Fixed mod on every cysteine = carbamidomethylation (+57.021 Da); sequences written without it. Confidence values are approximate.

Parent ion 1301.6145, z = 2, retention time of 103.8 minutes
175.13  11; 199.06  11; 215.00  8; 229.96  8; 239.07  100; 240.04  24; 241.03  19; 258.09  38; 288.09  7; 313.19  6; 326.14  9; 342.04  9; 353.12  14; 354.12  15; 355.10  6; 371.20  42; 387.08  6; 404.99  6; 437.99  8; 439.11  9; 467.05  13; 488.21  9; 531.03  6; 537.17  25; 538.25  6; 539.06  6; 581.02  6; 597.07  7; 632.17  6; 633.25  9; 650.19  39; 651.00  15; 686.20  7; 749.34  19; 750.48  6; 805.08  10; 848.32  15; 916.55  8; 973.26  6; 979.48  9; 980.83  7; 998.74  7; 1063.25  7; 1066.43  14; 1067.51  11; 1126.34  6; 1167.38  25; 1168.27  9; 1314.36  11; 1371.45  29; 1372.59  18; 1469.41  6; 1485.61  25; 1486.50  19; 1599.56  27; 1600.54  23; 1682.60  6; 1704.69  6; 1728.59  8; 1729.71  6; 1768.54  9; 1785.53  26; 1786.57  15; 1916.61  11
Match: QEIIDSMGENNGFTSMVVLCTTR, probability 99%
PTMs: only the fixed ones
Formula: C107H176N30O39S3
Calculated monoisotopic mass: 2601.1873 Da
Mass error: +10.4 ppm
Bond coverage: 17 of 22
Residues whose order the peaks leave open: Q1-E2, I4-S6, C20-T22
Annotation:
mz,ion
175.13,y1
537.17,y4
650.19,y5
749.34,y6
848.32,y7
979.48,y8
1066.43,y9
1167.38,y10
1314.36,y11
1371.45,y12
1485.61,y13
1599.56,y14
1728.59,y15
1785.53,y16
1916.61,y17
258.09,b2
371.20,b3
686.20,b6
632.17,y5-H2O
633.25,y5-NH3
1768.54,y16-NH3
353.12,b3-H2O
354.12,b3-NH3
467.05,b4-NH3
581.02,b5-H2O
229.96,a2
538.25,y4 isotope
651.00,y5 isotope
750.48,y6 isotope
1067.51,y9 isotope
1168.27,y10 isotope
1372.59,y12 isotope
1486.50,y13 isotope
1600.54,y14 isotope
1729.71,y15 isotope
1786.57,y16 isotope

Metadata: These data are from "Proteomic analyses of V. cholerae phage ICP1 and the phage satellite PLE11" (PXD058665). Organisms in this study: Vibrio cholerae O1 biovar El Tor str. N16961 and Vibrio phage ICP1_2006_E. Sample details: strain: ICP1_2006_Dha_E deltaCRISPR deltacas2-3; material: purified ICP1 virions; genotype: PLE-negative host; treatment: infection with ICP1_2006_Dha_E deltaCRISPR deltacas2-3 at MOI 2.5. The proteins were cleaved with trypsin. Fragmentation: HCD; instrument: Orbitrap Fusion Lumos. Expect fragment mass errors of up to 0.5 m/z.